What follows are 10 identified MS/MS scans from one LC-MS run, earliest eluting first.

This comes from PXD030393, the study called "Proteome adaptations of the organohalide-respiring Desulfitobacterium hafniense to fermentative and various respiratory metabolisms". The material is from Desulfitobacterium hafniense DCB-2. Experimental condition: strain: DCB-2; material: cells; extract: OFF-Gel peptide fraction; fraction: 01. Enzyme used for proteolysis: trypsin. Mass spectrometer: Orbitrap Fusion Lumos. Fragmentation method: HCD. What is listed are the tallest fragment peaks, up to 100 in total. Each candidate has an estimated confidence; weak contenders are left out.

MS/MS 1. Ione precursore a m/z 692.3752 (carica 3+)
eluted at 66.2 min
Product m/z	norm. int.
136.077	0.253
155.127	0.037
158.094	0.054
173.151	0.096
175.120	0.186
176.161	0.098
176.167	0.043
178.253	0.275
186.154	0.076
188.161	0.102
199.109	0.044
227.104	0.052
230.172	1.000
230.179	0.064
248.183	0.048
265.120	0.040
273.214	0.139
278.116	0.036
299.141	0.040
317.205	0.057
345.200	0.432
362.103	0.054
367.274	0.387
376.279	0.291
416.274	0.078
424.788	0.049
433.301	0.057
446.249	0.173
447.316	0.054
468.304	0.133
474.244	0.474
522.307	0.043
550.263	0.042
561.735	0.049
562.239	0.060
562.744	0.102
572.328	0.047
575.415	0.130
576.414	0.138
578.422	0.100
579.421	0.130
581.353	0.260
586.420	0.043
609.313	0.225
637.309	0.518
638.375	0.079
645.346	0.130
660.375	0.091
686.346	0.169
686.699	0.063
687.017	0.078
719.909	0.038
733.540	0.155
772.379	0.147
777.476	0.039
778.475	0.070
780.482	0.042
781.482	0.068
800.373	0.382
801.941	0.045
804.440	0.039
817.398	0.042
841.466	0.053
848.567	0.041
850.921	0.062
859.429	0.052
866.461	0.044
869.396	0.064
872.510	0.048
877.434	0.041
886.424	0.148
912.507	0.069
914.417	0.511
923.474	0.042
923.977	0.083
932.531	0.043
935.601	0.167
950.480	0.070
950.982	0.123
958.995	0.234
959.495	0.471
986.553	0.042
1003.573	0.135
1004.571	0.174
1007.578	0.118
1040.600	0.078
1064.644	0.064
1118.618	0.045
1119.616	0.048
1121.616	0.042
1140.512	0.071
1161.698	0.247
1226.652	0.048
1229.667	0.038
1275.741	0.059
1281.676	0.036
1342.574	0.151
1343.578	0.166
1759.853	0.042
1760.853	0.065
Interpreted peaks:
* 376.279 = y1
* 733.540 = y2
* 367.274 = y2^2
* 848.567 = y3
* 424.788 = y3^2
* 935.601 = y4
* 468.304 = y4^2
* 1064.644 = y5
* 1161.698 = y6
* 581.353 = y6^2
* 1275.741 = y7
* 638.375 = y7^2
* 719.909 = y8^2
* 345.200 = b1
* 474.244 = b2
* 637.309 = b3
* 800.373 = b4
* 914.417 = b5
* 1140.512 = b7
* 1342.574 = b9
* 416.274 = y3-NH3^2
* 317.205 = a1
* 446.249 = a2
* 609.313 = a3
* 772.379 = a4
* 886.424 = a5
* 686.699 = parent-NH3^3
* 199.109 = int(PE-CO)
* 227.104 = int(PE)
* 278.116 = int(YN)
* 136.077 = immonium Y
* 230.172 = intact tag
* 1343.578 = b9+i
Possible sequences:
1. [+229.1629]-DEYYNPESDK[+229.1629]K[+229.1629], probability 0.99
Share of listed intensity explained: 56% | Protein: Replicative DNA helicase (Dhaf_4929, B8G0I7)

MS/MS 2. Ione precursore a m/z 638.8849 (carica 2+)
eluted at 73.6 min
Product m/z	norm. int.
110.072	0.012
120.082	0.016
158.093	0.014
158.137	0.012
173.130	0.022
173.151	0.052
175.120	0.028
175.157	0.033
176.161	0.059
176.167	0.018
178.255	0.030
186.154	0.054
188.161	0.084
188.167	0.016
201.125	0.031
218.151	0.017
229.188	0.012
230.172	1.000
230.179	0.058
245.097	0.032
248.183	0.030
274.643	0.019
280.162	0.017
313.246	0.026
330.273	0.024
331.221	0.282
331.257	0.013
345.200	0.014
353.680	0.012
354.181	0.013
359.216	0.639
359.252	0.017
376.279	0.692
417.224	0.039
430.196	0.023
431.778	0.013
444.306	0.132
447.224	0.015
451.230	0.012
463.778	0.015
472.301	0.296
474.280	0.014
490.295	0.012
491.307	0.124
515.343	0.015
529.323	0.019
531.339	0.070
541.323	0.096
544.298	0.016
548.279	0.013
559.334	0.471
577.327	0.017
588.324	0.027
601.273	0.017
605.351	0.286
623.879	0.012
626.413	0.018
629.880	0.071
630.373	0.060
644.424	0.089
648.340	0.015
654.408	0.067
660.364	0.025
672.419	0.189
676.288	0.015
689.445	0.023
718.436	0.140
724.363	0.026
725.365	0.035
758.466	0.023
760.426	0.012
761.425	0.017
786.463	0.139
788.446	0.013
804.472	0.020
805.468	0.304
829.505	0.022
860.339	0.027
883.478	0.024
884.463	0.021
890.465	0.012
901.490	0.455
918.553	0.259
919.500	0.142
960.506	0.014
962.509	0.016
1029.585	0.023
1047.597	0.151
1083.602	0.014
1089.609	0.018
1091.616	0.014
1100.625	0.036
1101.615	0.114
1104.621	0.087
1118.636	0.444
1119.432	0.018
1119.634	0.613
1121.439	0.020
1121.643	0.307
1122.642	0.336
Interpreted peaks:
* 376.279 = y1
* 491.307 = y2
* 605.351 = y3
* 718.436 = y4
* 805.468 = y5
* 918.553 = y6
* 359.216 = b1
* 472.301 = b2
* 559.334 = b3
* 672.419 = b4
* 786.463 = b5
* 901.490 = b6
* 359.252 = y1-NH3
* 474.280 = y2-NH3
* 588.324 = y3-NH3
* 788.446 = y5-NH3
* 541.323 = b3-H2O
* 654.408 = b4-H2O
* 883.478 = b6-H2O
* 884.463 = b6-NH3
* 331.221 = a1
* 444.306 = a2
* 531.339 = a3
* 644.424 = a4
* 758.466 = a5
* 629.880 = parent-H2O^2
* 630.373 = parent-NH3^2
* 173.130 = int(LS-CO)
* 201.125 = int(LS)
* 430.196 = int(SIND)
* 230.172 = intact tag
Possible sequences:
1. [+229.1629]-ELSINDK[+229.1629], probability 0.99
Share of listed intensity explained: 63% | Protein: S-adenosylmethionine decarboxylase proenzyme (speD, B8G177)

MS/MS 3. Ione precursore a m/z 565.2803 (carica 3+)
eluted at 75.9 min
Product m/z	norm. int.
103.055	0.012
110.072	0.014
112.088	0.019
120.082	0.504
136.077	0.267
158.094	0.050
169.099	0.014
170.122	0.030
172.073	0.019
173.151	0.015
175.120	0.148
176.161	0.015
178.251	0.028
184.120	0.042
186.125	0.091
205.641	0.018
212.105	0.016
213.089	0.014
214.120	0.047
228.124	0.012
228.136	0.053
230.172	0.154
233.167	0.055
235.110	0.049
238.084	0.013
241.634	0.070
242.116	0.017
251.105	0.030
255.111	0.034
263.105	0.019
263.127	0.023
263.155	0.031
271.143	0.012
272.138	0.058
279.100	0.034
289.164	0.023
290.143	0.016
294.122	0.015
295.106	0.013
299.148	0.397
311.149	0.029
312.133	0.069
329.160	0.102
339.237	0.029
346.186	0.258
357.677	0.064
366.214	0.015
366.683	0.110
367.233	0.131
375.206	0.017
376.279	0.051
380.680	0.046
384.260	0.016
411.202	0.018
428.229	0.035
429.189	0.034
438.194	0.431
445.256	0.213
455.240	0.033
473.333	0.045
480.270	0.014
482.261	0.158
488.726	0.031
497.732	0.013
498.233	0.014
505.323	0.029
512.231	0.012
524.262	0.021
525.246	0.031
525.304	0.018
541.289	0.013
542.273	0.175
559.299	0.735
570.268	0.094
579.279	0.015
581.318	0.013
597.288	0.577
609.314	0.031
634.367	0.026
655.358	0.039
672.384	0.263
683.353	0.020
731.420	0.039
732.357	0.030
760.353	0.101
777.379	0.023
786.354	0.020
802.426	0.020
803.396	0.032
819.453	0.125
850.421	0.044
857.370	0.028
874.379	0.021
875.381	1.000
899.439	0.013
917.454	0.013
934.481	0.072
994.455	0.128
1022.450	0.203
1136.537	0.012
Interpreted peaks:
* 175.120 = y1
* 289.164 = y2
* 346.186 = y3
* 445.256 = y4
* 559.299 = y5
* 672.384 = y6
* 819.453 = y7
* 934.481 = y8
* 367.233 = b1
* 184.120 = b1^2
* 482.261 = b2
* 241.634 = b2^2
* 597.288 = b3
* 299.148 = b3^2
* 760.353 = b4
* 380.680 = b4^2
* 875.381 = b5
* 438.194 = b5^2
* 1022.450 = b6
* 158.094 = y1-NH3
* 272.138 = y2-NH3
* 329.160 = y3-NH3
* 428.229 = y4-NH3
* 542.273 = y5-NH3
* 655.358 = y6-NH3
* 802.426 = y7-NH3
* 917.454 = y8-NH3
* 579.279 = b3-H2O
* 290.143 = b3-H2O^2
* 857.370 = b5-H2O
* 429.189 = b5-H2O^2
* 339.237 = a1
* 732.357 = a4
* 994.455 = a6
* 172.073 = int(GN)
* 186.125 = int(NV-CO)
* 214.120 = int(NV)
* 228.136 = int(IN)
* 235.110 = int(DF-CO)
* 251.105 = int(DY-CO)
* 263.105 = int(DF)
* 271.143 = int(NVG)
* 279.100 = int(DY)
* 375.206 = int(FIN)
* 110.072 = immonium H
* 112.088 = immonium R-NH3
* 120.082 = immonium F
* 136.077 = immonium Y
* 230.172 = intact tag
Possible sequences:
1. [+229.1629]-HDDYDFINVGNR, probability 0.99
Share of listed intensity explained: 83% | Protein: Uncharacterized protein (Dhaf_4653, B8FXP9)

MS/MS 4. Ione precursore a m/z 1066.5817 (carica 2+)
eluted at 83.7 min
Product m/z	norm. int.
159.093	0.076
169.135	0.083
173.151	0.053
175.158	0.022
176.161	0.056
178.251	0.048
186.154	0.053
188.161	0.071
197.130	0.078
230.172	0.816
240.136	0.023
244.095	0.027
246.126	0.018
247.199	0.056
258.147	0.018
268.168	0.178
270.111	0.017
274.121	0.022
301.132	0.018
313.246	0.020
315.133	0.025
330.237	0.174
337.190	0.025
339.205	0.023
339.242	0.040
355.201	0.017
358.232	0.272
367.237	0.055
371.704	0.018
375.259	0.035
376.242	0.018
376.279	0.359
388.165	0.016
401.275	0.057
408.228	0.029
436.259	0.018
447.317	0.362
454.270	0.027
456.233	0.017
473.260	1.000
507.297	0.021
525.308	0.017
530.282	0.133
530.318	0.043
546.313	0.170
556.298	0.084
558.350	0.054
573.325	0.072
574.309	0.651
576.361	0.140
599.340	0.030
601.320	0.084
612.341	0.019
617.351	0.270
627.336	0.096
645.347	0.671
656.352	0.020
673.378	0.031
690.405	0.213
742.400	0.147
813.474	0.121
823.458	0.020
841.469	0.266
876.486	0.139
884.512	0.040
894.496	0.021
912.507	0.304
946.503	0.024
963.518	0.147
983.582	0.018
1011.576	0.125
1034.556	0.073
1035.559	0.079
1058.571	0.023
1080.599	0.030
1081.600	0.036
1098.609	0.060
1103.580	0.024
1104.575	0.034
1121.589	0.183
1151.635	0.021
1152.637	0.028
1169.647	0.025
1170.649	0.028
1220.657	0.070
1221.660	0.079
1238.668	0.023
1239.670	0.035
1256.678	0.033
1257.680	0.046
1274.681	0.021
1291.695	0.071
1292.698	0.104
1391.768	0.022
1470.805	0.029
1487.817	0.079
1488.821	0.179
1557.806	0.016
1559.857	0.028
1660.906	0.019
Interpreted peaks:
* 376.279 = y1
* 447.317 = y2
* 576.361 = y3
* 690.405 = y4
* 876.486 = y5
* 963.518 = y6
* 1034.556 = y7
* 1121.589 = y8
* 1220.657 = y9
* 1291.695 = y10
* 1487.817 = y12
* 358.232 = b1
* 473.260 = b2
* 574.309 = b3
* 645.347 = b4
* 742.400 = b5
* 841.469 = b6
* 912.507 = b7
* 1011.576 = b8
* 1098.609 = b9
* 1169.647 = b10
* 1256.678 = b11
* 558.350 = y3-H2O
* 673.378 = y4-NH3
* 1103.580 = y8-H2O
* 1274.681 = y10-NH3
* 1470.805 = y12-NH3
* 456.233 = b2-NH3
* 556.298 = b3-H2O
* 627.336 = b4-H2O
* 823.458 = b6-H2O
* 894.496 = b7-H2O
* 1080.599 = b9-H2O
* 1151.635 = b10-H2O
* 1238.668 = b11-H2O
* 330.237 = a1
* 546.313 = a3
* 617.351 = a4
* 813.474 = a6
* 884.512 = a7
* 983.582 = a8
* 169.135 = int(PV-CO)
* 197.130 = int(PV)
* 240.136 = int(AVS-H2O)
* 244.095 = int(NE)
* 246.126 = int(SW-CO)
* 258.147 = int(AVS)
* 268.168 = int(APV)
* 274.121 = int(SW)
* 301.132 = int(WN)
* 315.133 = int(NEA)
* 339.205 = int(APVA)
* 367.237 = int(PVAV)
* 388.165 = int(SWN)
* 454.270 = int(PVAVS)
* 525.308 = int(PVAVSA)
* 159.093 = immonium W
* 230.172 = intact tag
* 1035.559 = y7+i
* 1081.600 = b9-H2O+i
* 1152.637 = b10-H2O+i
* 1170.649 = b10+i
* 1221.660 = y9+i
* 1239.670 = b11-H2O+i
* 1257.680 = b11+i
* 1292.698 = y10+i
Possible sequences:
1. [+229.1629]-QDTAPVAVSASWNEAK[+229.1629], probability 0.99
Share of listed intensity explained: 86% | Protein: Putative cell wall binding repeat 2-containing protein (Dhaf_4483, B8FWI6)

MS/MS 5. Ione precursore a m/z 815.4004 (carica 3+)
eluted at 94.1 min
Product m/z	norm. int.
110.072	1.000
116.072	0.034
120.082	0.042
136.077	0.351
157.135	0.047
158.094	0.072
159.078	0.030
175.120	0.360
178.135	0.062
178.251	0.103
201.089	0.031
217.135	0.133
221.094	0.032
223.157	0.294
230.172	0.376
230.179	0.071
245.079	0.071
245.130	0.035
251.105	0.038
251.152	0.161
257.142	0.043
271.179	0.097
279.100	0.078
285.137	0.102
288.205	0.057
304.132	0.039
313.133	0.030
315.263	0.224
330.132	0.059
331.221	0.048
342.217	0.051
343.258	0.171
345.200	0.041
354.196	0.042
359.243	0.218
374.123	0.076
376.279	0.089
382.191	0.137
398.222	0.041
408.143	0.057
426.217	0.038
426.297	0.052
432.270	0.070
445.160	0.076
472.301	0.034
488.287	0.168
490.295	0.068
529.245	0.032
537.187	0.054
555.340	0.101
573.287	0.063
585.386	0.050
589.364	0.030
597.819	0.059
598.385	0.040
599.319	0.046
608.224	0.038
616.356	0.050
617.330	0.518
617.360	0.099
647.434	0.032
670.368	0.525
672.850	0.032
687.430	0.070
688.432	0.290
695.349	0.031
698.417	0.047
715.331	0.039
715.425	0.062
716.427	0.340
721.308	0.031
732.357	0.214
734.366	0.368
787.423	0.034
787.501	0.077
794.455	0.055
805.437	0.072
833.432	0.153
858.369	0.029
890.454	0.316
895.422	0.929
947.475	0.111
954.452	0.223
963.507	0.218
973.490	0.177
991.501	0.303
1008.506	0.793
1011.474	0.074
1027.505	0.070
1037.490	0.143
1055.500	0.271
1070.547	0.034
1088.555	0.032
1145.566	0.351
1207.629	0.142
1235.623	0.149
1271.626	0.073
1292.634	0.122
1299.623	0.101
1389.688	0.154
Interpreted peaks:
* 175.120 = y1
* 288.205 = y2
* 359.243 = y3
* 488.287 = y4
* 617.330 = y5
* 732.357 = y6
* 895.422 = y7
* 1008.506 = y8
* 1145.566 = y9
* 573.287 = y9^2
* 1292.634 = y10
* 1389.688 = y11
* 695.349 = y11^2
* 343.258 = b1
* 490.295 = b2
* 734.366 = b4
* 954.452 = b6
* 1055.500 = b7
* 1299.623 = b9
* 158.094 = y1-NH3
* 271.179 = y2-NH3
* 342.217 = y3-NH3
* 599.319 = y5-H2O
* 715.331 = y6-NH3
* 426.297 = b2-CH4SO
* 555.340 = b3-CH4SO
* 670.368 = b4-CH4SO
* 833.432 = b5-CH4SO
* 890.454 = b6-CH4SO
* 991.501 = b7-CH4SO
* 1037.490 = b7-H2O
* 1088.555 = b8-CH4SO
* 1235.623 = b9-CH4SO
* 315.263 = a1
* 1027.505 = a7
* 1271.626 = a9
* 159.078 = int(GT)
* 201.089 = int(EA)
* 217.135 = int(PF-CO)
* 221.094 = int(YG)
* 223.157 = int(HI-CO)
* 245.079 = int(ED)
* 245.130 = int(PF)
* 251.105 = int(DY-CO)
* 251.152 = int(HI)
* 257.142 = int(FH-CO)
* 279.100 = int(DY)
* 285.137 = int(FH)
* 330.132 = int(EEA)
* 374.123 = int(DEE)
* 382.191 = int(PFH)
* 398.222 = int(FHI)
* 408.143 = int(EDY)
* 445.160 = int(DEEA)
* 529.245 = int(HIYD)
* 537.187 = int(YDEE)
* 110.072 = immonium H
* 120.082 = immonium F
* 136.077 = immonium Y
* 230.172 = intact tag
Possible sequences:
1. [+229.1629]-IM[+15.9949]EDYGTPFHIYDEEAIR, probability 0.99
Share of listed intensity explained: 78% | Protein: Diaminopimelate decarboxylase (lysA, B8G0D4)

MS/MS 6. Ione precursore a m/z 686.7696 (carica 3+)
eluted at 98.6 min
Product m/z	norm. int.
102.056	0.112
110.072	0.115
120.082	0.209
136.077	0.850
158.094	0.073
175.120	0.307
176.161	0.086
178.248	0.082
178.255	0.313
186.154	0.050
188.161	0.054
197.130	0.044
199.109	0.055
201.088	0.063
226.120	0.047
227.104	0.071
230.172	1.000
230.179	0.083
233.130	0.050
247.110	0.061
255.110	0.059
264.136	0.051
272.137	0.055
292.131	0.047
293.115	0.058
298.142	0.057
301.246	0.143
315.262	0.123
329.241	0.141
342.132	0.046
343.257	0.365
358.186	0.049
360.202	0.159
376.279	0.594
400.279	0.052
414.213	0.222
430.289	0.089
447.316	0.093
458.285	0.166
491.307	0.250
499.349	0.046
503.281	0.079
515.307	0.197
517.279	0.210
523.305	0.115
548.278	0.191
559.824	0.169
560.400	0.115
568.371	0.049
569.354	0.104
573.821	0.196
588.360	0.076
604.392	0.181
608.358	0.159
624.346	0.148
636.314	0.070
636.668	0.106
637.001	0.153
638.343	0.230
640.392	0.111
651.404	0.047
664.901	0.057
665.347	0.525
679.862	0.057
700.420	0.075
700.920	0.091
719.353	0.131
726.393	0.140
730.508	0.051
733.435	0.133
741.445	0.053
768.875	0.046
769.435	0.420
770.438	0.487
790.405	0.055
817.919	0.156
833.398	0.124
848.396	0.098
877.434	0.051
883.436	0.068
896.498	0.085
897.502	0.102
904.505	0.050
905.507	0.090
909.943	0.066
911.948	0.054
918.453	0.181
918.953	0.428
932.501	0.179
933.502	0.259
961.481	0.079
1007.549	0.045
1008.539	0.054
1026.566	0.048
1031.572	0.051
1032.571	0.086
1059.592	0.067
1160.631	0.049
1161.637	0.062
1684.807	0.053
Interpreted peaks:
* 376.279 = y1
* 447.316 = y2
* 560.400 = y3
* 730.508 = y5
* 523.305 = b5^2
* 608.358 = b7^2
* 664.901 = b8^2
* 700.420 = b9^2
* 430.289 = y2-NH3
* 741.445 = b10-NH3^2
* 102.056 = immonium E
* 230.172 = intact tag
* 700.920 = b9^2+i
Possible sequences:
1. [+229.1629]-EK[+229.1629]AEELGLAVLAK[+229.1629], probability 0.90
Share of listed intensity explained: 18% | Protein: Acetyl-CoA acetyltransferase (Dhaf_2857, B8FXG1)
Further peaks fit a co-eluting peptide: [+229.1629]-IPEAEYVQYEIDK[+229.1629] [z=3] - y2 491.307, b3 569.354, y3 604.392, b4 640.392, y4 733.435, b5 769.435, y5 896.498, b6 932.501, b7 1031.572

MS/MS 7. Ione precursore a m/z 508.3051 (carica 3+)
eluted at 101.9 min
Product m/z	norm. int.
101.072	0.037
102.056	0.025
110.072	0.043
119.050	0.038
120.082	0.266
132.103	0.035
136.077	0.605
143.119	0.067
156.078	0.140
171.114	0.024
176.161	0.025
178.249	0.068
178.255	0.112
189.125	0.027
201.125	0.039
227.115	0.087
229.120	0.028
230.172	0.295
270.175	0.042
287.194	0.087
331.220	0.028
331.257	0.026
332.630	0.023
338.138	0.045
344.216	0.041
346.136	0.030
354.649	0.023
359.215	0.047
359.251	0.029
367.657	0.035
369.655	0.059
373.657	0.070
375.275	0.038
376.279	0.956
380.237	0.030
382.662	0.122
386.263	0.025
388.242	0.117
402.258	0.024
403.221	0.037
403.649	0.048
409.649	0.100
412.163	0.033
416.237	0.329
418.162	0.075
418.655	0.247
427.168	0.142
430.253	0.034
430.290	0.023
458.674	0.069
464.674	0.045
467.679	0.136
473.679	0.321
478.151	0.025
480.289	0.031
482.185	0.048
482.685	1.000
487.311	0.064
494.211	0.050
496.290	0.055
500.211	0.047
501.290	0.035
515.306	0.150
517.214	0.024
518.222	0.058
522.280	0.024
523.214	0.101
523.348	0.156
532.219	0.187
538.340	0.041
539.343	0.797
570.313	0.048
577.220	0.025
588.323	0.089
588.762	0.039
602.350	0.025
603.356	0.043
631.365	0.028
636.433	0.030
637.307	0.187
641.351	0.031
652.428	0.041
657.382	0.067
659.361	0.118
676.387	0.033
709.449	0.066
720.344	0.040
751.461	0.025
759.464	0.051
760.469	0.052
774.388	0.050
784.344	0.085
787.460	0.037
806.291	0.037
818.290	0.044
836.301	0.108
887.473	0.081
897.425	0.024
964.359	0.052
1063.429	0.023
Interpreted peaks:
* 376.279 = y1
* 523.348 = y2
* 636.433 = y3
* 751.461 = y4
* 430.253 = b2
* 501.290 = b3
* 588.323 = b4
* 659.361 = b5
* 887.473 = b7
* 359.251 = y1-NH3
* 570.313 = b4-H2O
* 641.351 = b5-H2O
* 402.258 = a2
* 631.365 = a5
* 102.056 = immonium E
* 120.082 = immonium F
* 230.172 = intact tag
Possible sequences:
1. [+229.1629]-AEASALDLFK[+229.1629], probability 0.98
Share of listed intensity explained: 23% | Protein: ATP phosphoribosyltransferase regulatory subunit (hisZ, B8FP16)

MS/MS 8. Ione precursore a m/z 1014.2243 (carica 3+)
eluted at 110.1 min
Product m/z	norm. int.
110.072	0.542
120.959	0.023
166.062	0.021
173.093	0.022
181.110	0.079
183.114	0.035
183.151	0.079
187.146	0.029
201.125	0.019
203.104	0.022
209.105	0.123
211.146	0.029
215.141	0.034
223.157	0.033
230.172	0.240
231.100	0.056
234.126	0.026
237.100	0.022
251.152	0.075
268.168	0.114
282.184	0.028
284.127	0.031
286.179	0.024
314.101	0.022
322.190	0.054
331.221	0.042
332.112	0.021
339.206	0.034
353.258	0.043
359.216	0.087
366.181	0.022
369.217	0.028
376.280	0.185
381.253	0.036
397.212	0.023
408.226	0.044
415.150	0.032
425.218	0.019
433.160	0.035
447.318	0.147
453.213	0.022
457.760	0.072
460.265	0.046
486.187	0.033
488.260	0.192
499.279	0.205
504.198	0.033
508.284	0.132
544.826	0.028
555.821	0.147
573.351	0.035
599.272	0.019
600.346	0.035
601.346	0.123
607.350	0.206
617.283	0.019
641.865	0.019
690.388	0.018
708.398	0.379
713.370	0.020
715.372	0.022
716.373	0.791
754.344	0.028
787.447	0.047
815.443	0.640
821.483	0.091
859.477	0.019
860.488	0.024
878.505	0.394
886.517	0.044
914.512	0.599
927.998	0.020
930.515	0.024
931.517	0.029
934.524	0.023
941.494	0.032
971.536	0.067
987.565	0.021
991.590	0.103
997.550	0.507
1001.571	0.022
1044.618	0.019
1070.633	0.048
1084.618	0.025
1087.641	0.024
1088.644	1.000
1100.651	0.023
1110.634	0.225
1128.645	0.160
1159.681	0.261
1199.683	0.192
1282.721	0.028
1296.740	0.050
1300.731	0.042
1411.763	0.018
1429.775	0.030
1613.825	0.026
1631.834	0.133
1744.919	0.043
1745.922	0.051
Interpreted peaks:
* 376.280 = y1
* 447.318 = y2
* 607.350 = y3
* 708.398 = y4
* 821.483 = y5
* 878.505 = y6
* 991.590 = y7
* 1088.644 = y8
* 544.826 = y8^2
* 1159.681 = y9
* 1296.740 = y10
* 359.216 = b1
* 488.260 = b2
* 601.346 = b3
* 716.373 = b4
* 815.443 = b5
* 914.512 = b6
* 1128.645 = b8
* 1199.683 = b9
* 1300.731 = b10
* 1429.775 = b11
* 1631.834 = b13
* 1744.919 = b14
* 941.494 = b15^2
* 690.388 = y4-H2O
* 860.488 = y6-H2O
* 1070.633 = y8-H2O
* 997.550 = b7-H2O
* 1110.634 = b8-H2O
* 1282.721 = b10-H2O
* 1411.763 = b11-H2O
* 1613.825 = b13-H2O
* 331.221 = a1
* 460.265 = a2
* 573.351 = a3
* 787.447 = a5
* 886.517 = a6
* 1100.651 = a8
* 173.093 = int(AT)
* 181.110 = int(HA-CO)
* 183.114 = int(VT-H2O)
* 183.151 = int(PI-CO)
* 187.146 = int(TI-CO)
* 201.125 = int(VT)
* 203.104 = int(TE-CO)
* 209.105 = int(HA)
* 211.146 = int(PI)
* 215.141 = int(TI)
* 223.157 = int(LH-CO)
* 231.100 = int(TE)
* 251.152 = int(LH)
* 268.168 = int(PIG)
* 282.184 = int(API)
* 286.179 = int(TIA)
* 314.101 = int(ESD-H2O)
* 322.190 = int(LHA)
* 332.112 = int(ESD)
* 339.206 = int(APIG)
* 366.181 = int(DLH)
* 381.253 = int(PIGI)
* 433.160 = int(TESD)
* 453.213 = int(SDLH)
* 110.072 = immonium H
* 230.172 = intact tag
* 1745.922 = b14+i
Possible sequences:
1. [+229.1629]-EEIDVVTIATESDLHAPIGITC[+57.0215]AK[+229.1629], probability 0.99
Share of listed intensity explained: 87% | Protein: Oxidoreductase domain protein (Dhaf_4503, B8FWK6)

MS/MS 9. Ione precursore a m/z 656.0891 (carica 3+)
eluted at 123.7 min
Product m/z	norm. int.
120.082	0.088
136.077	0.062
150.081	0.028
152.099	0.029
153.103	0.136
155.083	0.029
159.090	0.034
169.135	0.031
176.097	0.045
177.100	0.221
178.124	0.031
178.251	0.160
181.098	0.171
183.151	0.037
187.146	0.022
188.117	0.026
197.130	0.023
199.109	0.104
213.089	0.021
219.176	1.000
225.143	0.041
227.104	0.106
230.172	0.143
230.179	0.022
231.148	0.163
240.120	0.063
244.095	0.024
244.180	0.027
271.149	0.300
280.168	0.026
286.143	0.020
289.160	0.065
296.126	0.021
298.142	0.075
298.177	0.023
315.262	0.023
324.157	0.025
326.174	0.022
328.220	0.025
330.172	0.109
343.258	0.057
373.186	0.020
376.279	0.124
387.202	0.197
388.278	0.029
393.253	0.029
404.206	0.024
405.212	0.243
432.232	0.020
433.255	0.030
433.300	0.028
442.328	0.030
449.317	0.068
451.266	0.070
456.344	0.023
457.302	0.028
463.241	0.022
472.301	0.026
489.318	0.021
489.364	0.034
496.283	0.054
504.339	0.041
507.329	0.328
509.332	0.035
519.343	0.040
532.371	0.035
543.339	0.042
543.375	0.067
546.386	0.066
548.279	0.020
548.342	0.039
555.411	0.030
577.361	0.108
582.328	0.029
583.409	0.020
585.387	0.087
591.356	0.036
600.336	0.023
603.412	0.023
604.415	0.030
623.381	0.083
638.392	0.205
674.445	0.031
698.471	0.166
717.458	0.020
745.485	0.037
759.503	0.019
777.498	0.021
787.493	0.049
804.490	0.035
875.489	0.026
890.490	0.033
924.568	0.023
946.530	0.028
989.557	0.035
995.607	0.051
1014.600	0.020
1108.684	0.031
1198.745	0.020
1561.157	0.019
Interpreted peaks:
* 376.279 = y1
* 489.364 = y2
* 546.386 = y3
* 674.445 = y4
* 745.485 = y5
* 472.301 = b2
* 585.387 = b3
* 698.471 = b4
* 924.568 = b6
* 995.607 = b7
* 1108.684 = b8
* 577.361 = y9-H2O^2
* 230.172 = intact tag
Possible sequences:
1. [+229.1629]-ELLIPEALIAQGLK[+229.1629], probability 0.90
Share of listed intensity explained: 14% | Protein: GCN5-related N-acetyltransferase (Dhaf_2383, B8FTH8)

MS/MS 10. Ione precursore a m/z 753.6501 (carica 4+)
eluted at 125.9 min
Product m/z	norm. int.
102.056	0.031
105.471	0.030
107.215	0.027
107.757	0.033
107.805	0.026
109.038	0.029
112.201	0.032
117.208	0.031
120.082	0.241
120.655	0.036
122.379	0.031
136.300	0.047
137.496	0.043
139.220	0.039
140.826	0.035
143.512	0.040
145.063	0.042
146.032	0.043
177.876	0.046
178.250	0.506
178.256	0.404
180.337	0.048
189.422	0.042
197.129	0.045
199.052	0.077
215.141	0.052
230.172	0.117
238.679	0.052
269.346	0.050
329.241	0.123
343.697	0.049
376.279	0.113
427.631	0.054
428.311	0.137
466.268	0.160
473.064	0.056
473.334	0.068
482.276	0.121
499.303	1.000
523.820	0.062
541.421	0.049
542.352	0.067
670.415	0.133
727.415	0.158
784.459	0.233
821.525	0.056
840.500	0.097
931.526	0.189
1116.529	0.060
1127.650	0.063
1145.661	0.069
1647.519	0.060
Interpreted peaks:
* 499.303 = y4
* 727.415 = y6
* 840.500 = y7
* 329.241 = b1
* 428.311 = b2
* 542.352 = b3
* 670.415 = b4
* 784.459 = b5
* 931.526 = b6
* 1145.661 = b8
* 482.276 = y4-NH3
* 1127.650 = b8-H2O
* 197.129 = int(LT-H2O)
* 215.141 = int(LT)
* 120.082 = immonium F
* 230.172 = intact tag
Possible sequences:
1. [+229.1629]-VVNQNFLTLAM[+15.9949]FAGM[+15.9949]DSAILDPLNR, probability 0.90
Share of listed intensity explained: 52% | Protein: Dihydropteroate synthase DHPS (Dhaf_0722, B8FW00)